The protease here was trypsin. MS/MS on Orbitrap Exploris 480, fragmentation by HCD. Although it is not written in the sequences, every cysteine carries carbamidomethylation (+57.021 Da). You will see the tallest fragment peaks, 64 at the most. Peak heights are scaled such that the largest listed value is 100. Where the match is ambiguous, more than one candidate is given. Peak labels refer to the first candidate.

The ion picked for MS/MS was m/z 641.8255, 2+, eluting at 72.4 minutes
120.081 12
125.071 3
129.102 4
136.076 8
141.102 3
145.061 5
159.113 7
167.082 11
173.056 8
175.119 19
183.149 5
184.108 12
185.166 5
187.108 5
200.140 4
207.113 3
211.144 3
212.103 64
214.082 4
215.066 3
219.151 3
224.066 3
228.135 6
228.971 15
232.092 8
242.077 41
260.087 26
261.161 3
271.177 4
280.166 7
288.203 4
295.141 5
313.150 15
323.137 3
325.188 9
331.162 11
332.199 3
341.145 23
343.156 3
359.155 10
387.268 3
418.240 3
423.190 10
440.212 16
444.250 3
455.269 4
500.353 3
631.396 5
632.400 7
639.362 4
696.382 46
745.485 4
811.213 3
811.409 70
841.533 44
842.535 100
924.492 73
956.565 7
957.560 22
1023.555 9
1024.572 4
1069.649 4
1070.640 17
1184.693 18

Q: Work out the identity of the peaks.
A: y_1+ at 175.119 | y_2+ at 288.203 | y_5+ at 639.362 | y_6+ at 696.382 | y_7+ at 811.409 | y_8+ at 924.492 | y_9+ at 1023.555 | b_2+ at 173.056 | b_3+ at 260.087 | b_4+ at 359.155 | y_2-NH3+ at 271.177 | y_3-NH3+ at 418.240 | b_3-H2O+ at 242.077 | b_4-H2O+ at 341.145 | a_2+ at 145.061 | a_3+ at 232.092 | a_4+ at 331.162 | internal SV-CO at 159.113 | internal SV at 187.108 | internal FI at 261.161 | imm F at 120.081

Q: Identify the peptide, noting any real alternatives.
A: DGSVIDGGFFIR
Assignment confidence: very high
Other possibilities: n/a

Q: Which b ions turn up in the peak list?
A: b2, b3 and b4.

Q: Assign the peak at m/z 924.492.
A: For m/z 924.492, the assignment is y_8+: the last 8 residues (IDGGFFIR), charge 1+.